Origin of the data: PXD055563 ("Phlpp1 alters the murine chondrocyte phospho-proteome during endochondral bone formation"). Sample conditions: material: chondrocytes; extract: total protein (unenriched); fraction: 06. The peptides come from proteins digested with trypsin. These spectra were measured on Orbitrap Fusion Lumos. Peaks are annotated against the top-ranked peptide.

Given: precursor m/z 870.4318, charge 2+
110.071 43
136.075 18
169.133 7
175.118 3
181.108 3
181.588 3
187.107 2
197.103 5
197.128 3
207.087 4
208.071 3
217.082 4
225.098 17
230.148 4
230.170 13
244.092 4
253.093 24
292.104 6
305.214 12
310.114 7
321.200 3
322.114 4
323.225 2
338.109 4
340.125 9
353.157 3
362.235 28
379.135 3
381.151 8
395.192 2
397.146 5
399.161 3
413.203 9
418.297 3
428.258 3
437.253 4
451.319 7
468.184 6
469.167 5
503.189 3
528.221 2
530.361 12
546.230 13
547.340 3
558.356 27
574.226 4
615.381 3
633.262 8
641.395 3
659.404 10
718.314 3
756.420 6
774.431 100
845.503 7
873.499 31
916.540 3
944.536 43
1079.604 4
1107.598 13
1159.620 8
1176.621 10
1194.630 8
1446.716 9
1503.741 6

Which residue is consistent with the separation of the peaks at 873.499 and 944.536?
A difference of 71.037 is observed; it matches alanine (A), residue mass 71.037.

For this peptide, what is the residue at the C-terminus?
Phenylalanine, i.e. F.

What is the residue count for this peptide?
14 residues in total.

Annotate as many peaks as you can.
imm(H) = 110.07, imm(Y) = 136.08, internal PV-CO = 169.13, internal SH-CO = 197.10, internal PV = 197.13, internal SH-H2O = 207.09, internal TD = 217.08, internal SH = 225.10, internal DGA = 244.09, internal HD = 253.09, whole tag = 305.21, internal HDG = 310.11, internal SHD-H2O = 322.11, internal SHD = 340.13, b1 = 362.24, internal HDGA = 381.15, internal SHDG = 397.15, internal PVTD = 413.20, internal YSHD = 503.19, y5-H2O = 528.22, a3 = 530.36, y5 = 546.23, b3 = 558.36, y6 = 633.26, b4-H2O = 641.40, b4 = 659.40, b5-H2O = 756.42, b5 = 774.43, a6 = 845.50, b6 = 873.50, a7 = 916.54, b7 = 944.54, a8 = 1079.60, b8 = 1107.60, b9-H2O = 1176.62, b9 = 1194.63, b11 = 1446.72, b12 = 1503.74

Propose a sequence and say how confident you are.
(tmtpro)-GPVTDVAYSHDGAF
Confidence: 99%

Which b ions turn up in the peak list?
b1, b3, b4, b5, b6, b7, b8, b9, b11 and b12.

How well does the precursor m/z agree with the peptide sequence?
+0.2 ppm, based on a calculated m/z of 870.4316.